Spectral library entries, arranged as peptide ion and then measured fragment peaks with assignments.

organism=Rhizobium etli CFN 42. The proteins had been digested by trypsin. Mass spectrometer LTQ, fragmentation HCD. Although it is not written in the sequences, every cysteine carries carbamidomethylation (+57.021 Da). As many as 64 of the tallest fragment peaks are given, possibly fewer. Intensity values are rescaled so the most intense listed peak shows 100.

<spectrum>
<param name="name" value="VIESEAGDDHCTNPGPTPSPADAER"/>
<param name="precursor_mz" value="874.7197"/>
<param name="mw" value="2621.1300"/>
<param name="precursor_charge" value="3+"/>
<mz>155.082 171.114 175.120 178.261 178.271 185.093 185.166 199.109 213.161 243.135 328.116 329.663 335.173 342.204 343.210 353.183 375.200 421.705 463.224 520.756 540.268 588.789 597.793 628.215 658.318 745.350 759.382 800.266 842.403 853.882 857.387 871.302 943.453 988.913 997.421 1001.333 1022.492 1024.430 1032.937 1040.505 1053.451 1087.377 1097.530 1097.959 1132.466 1140.978 1187.985 1194.579 1196.474 1196.992 1198.406 1199.406 1205.499 1216.420 1308.621 1314.528 1329.510 1370.492 1400.580 1410.535 1411.561 1428.574 1569.685 1582.655</mz>
<relInt>4 6 9 23 5 3 54 6 26 3 4 6 10 9 34 7 18 17 4 7 4 8 39 3 22 9 30 5 100 5 4 7 10 4 7 3 5 4 9 56 3 6 18 3 4 12 4 45 8 14 4 5 20 12 4 6 4 4 4 5 4 35 3 9</relInt>
<ion>"int. PG" "int. PT-CO" "y1" "" "" "int. PS" "a2" "int. PT" "b2" "int. IE" "" "y6++" "" "b3" "" "int. PGPT" "y3" "y8++" "y9-H2O++" "y10++" "b5-H2O" "y12-H2O++" "y12++" "" "y6" "y7" "" "" "y8" "y16++" "" "" "y9" "y19-NH3++" "y19++" "" "y10-H2O" "y20-NH3++" "y20++" "y10" "b10" "" "y11" "" "y22-NH3++" "y22++" "" "y12" "" "y23-NH3++" "" "" "y23++" "" "y13" "b12" "" "" "a13" "" "" "b13" "" "b15"</ion>
</spectrum>
Match probability: 0.99

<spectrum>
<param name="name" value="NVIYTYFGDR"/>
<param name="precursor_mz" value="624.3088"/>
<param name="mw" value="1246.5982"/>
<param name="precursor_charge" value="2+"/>
<mz>110.072 120.081 127.087 129.111 136.076 141.103 143.119 155.094 157.134 169.098 175.120 178.264 185.166 186.125 201.124 213.161 214.120 249.099 249.161 266.126 272.162 276.168 287.100 311.136 327.204 347.169 379.722 388.727 405.211 436.264 443.199 472.254 477.211 479.779 480.282 494.238 551.260 578.337 657.302 673.368 675.397 691.421 692.422 720.371 721.367 752.362 758.351 758.434 776.449 786.451 791.403 804.504 805.509 823.397 903.400 921.414 982.571 993.506 1013.473 1016.488 1021.525 1034.498 1064.507 1143.549</mz>
<relInt>6 5 5 29 7 7 3 4 4 7 21 26 5 100 4 4 53 4 5 5 3 3 4 3 22 4 4 4 4 3 10 3 3 3 4 8 2 7 14 3 3 7 11 3 7 3 35 3 4 3 3 6 12 6 4 92 15 3 3 3 3 94 3 6</relInt>
<ion>"" "immonium F" "" "" "immonium Y" "" "" "" "" "" "y1" "" "int. VI-CO" "a2" "" "int. VI" "b2" "" "" "" "" "" "" "" "b3" "y3" "" "" "" "" "" "b4-H2O" "y4-NH3" "" "" "y4" "" "" "y5" "" "" "" "" "" "" "" "y6" "" "" "" "" "" "" "" "y7-H2O" "y7" "" "" "" "y8-H2O" "" "y8" "" ""</ion>
</spectrum>
Match probability: 0.99

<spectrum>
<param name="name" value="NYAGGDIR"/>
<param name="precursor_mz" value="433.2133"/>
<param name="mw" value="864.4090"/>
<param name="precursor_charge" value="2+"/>
<mz>110.072 120.081 129.103 129.111 136.077 146.061 158.093 171.077 175.120 178.262 182.046 183.114 184.073 186.125 188.072 191.082 205.099 207.114 211.109 214.107 226.120 228.135 233.093 245.093 250.120 261.088 271.178 278.115 287.104 288.204 290.148 301.116 327.205 331.142 332.126 349.152 381.184 386.205 410.180 416.188 427.207 460.254 470.761 474.164 517.275 527.783 540.292 544.171 571.286 588.313 601.389 602.391 603.813 604.316 612.816 626.816 637.345 639.360 647.395 751.376 753.403 761.361 764.371 766.355</mz>
<relInt>7 2 4 5 38 9 3 3 37 10 4 3 5 2 3 4 2 5 3 3 3 16 17 6 78 10 5 16 3 100 4 5 3 2 5 8 3 3 2 4 16 4 5 3 50 5 19 3 4 90 3 8 3 4 3 4 8 14 3 4 11 20 5 3</relInt>
<ion>"" "" "" "" "immonium Y" "" "y1-NH3" "" "y1" "" "" "" "" "" "" "" "" "" "" "" "" "" "" "" "a2" "b2-NH3" "y2-NH3" "b2" "" "y2" "" "int. AGGD" "" "b3-H2O" "b3-NH3" "b3" "" "y3-NH3" "" "" "" "y4" "" "" "y5" "" "" "" "y6-NH3" "y6" "" "" "" "" "" "" "" "" "" "y7" "" "" "" ""</ion>
</spectrum>
Match probability: 0.99

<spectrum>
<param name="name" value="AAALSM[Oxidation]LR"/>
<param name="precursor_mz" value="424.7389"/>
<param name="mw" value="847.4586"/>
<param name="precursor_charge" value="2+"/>
<mz>110.072 115.087 124.040 129.111 136.076 143.082 155.119 157.134 158.093 169.098 173.129 175.120 178.263 183.114 185.129 188.039 193.098 199.182 201.124 205.065 214.120 215.140 243.135 246.128 246.157 259.141 276.168 285.165 288.204 300.190 318.182 332.189 392.721 405.211 432.223 435.240 458.274 502.322 516.245 520.290 520.330 522.273 527.332 531.290 534.254 545.305 566.318 571.360 574.250 599.373 601.389 619.400 621.266 635.357 642.396 644.376 647.338 663.372 706.395 713.434 716.360 734.370 744.353 777.430</mz>
<relInt>11 61 17 30 22 67 9 81 7 16 36 58 16 8 17 8 26 7 23 11 36 8 6 7 6 6 28 9 9 51 7 62 8 20 7 7 47 8 6 26 7 98 11 24 45 10 7 37 6 62 6 7 9 50 72 26 62 46 60 6 8 100 8 6</relInt>
<ion>"" "a2" "" "" "" "b2" "" "" "y1-NH3" "" "" "y1" "" "" "" "" "" "" "" "" "b3" "" "" "" "" "" "" "" "y2" "" "y5++" "" "" "" "" "y3" "y4-CH4SO" "" "" "" "" "y4" "" "" "" "" "" "y5-CH4SO" "" "" "" "" "" "y5" "y6-CH4SO" "" "" "" "y6" "y7-CH4SO" "" "" "" "y7"</ion>
</spectrum>
Match probability: 0.99